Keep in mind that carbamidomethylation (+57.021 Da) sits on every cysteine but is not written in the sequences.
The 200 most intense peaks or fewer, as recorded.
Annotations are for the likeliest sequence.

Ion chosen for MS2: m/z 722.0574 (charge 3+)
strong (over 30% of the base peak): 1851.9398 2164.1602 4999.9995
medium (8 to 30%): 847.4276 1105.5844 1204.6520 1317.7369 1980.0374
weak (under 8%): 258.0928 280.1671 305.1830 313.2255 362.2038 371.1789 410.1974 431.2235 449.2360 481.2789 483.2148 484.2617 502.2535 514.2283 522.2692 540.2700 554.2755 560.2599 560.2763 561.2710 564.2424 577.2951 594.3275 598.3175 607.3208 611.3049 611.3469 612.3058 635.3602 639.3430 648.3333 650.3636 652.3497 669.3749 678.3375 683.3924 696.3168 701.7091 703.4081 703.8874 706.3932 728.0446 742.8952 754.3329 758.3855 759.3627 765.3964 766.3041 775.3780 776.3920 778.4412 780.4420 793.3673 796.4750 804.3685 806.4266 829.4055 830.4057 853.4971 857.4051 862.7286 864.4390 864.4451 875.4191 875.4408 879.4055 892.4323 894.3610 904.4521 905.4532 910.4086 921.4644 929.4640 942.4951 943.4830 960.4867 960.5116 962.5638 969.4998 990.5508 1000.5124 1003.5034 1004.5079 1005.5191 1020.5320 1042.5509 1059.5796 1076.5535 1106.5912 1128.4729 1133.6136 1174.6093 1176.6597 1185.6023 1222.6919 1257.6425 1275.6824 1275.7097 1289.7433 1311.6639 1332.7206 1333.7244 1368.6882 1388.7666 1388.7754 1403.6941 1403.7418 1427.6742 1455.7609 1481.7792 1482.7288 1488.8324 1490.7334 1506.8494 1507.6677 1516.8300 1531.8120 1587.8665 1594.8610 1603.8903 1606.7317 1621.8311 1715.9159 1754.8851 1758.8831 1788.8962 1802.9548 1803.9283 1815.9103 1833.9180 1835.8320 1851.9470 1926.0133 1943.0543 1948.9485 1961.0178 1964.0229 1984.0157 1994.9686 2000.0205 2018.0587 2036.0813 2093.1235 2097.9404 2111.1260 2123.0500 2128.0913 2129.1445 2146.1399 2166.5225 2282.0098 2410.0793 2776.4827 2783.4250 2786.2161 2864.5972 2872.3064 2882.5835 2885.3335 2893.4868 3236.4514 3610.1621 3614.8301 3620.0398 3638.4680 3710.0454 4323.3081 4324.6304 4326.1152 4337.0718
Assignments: 305.18 is y3, 362.20 is y4, 449.24 is y5, 577.30 is y6, 648.33 is y7, 776.39 is y8, 847.43 is y9, 960.51 is y10, 1059.58 is y11, 1174.61 is y12, 1311.66 is y13, 1368.69 is y14, 1481.78 is y15, 1594.86 is y16, 1754.89 is y17, 1851.94 is y18, 1980.04 is y19, 2093.12 is y20, 313.23 is b3, 683.39 is b6, 796.48 is b7, 853.50 is b8, 990.55 is b9, 1105.58 is b10, 1204.65 is b11, 1317.74 is b12, 1388.78 is b13, 1516.83 is b14, 1587.87 is b15, 1715.92 is b16, 1802.95 is b17, 1961.02 is b19, 2018.06 is b20, 431.22 is y5-H2O, 758.39 is y8-H2O, 759.36 is y8-NH3, 942.50 is y10-H2O, 943.48 is y10-NH3, 1042.55 is y11-NH3, 1833.92 is y18-H2O, 650.36 is b12-H2O++, 962.56 is a9, 1176.66 is a11, 1289.74 is a12, 1488.83 is a14, 2164.16 is prec, 258.09 is internal PC, 484.26 is internal PCIL, 678.34 is internal PCILGH, 1106.59 is b10 M+1
Putative IDs:
* AIKPCILGHDVIAQAQSGTGK, probability 0.99
Modified residues: only the fixed ones
Molecular formula: C93H158N28O29S
Calculated monoisotopic mass: 2163.1470 Da
Precursor mass error: +1.5 ppm
Share of listed intensity explained: 67%
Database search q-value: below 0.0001

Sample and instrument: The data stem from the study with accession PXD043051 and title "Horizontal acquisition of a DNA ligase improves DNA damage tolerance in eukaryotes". Organism of origin: Adineta vaga. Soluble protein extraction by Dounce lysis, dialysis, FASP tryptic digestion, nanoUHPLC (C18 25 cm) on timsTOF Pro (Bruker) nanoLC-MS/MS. Sample conditions: material: whole animal soluble protein extract. Proteolysis: trypsin. Instrument: timsTOF Pro.